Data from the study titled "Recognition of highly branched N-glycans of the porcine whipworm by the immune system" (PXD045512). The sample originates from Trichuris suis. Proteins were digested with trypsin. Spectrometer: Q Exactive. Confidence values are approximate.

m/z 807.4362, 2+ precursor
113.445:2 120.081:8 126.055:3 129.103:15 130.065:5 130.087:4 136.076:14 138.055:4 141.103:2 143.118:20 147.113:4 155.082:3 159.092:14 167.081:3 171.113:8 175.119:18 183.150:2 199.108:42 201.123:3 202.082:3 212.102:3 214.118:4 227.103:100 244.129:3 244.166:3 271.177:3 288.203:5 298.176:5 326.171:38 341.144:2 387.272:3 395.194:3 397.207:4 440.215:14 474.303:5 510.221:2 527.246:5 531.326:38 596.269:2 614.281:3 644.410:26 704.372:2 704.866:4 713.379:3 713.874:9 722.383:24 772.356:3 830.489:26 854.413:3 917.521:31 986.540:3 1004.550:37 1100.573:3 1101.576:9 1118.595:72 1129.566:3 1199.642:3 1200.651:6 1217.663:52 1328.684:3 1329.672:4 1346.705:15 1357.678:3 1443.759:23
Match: AVPEVNSSWLGSVIR (almost certain)
Mods: none
Chemical formula: C72H116N20O22
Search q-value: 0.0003
Peaks accounted for:
y_1	175.119
y_2	288.203
y_3	387.272
y_4	474.303
y_5	531.326
y_6	644.410
y_7	830.489
y_8	917.521
y_9	1004.550
y_10	1118.595
y_11	1217.663
y_12	1346.705
y_13	1443.759
y_13^2	722.383
b_2	171.113
b_4	397.207
y_2-NH3	271.177
y_9-H2O	986.540
y_10-NH3	1101.576
y_12-H2O	1328.684
y_12-NH3	1329.672
y_13-H2O^2	713.379
y_13-NH3^2	713.874
a_2	143.118
int PE-CO	199.108
int NS	202.082
int VN	214.118
int PE	227.103
int GSV	244.129
int VPE	326.171
int PEVN	440.215
int PEVNS	527.246
int PEVNSS	614.281
imm W	159.092